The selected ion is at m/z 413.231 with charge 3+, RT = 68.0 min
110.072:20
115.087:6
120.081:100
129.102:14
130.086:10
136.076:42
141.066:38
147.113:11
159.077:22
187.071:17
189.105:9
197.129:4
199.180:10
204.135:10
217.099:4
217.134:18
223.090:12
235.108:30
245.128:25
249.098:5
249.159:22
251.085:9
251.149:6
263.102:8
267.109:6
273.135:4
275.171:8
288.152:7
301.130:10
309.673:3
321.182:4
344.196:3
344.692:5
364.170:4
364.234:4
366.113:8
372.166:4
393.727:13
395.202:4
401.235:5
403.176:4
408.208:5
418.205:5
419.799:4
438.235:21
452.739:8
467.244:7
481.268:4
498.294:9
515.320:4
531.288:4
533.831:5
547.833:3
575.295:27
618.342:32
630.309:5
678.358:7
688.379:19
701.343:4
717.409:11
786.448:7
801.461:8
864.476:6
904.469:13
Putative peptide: YLPFVPSRMK
Est. probability: 99%
Modified residues: none; Bonds covered: 4 of 9; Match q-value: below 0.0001; From protein: Fibromodulin (Fmod, P50608); Protein positions: 99-108; Order taken from the database: Y1-L2, F4-V5, P6-M9
Fragment assignments: 120.081: Imm-F, 129.102: y1-H2O, 130.086: y1-NH3, 136.076: Imm-Y, 147.113: y1, 249.159: a2, 309.673: y5++, 321.182: y8+++, 344.196: int PFV, 481.268: y8++, 618.342: y5, 864.476: y7

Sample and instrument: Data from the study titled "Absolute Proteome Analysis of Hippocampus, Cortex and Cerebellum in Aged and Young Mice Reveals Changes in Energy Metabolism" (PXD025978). The sample originates from Mus musculus. Brain regions lysed in SDS; MED FASP digestion with LysC then trypsin without cysteine alkylation; LC-MS/MS on Q Exactive HF; MaxQuant analysis with total protein approach quantification. Conditions of this sample: strain: C57BL/10J; extract: SDS lysate, MED FASP LysC and trypsin digest. Enzymatic digestion was performed using trypsin. Tandem mass spectra were obtained on Q Exactive HF by means of HCD fragmentation.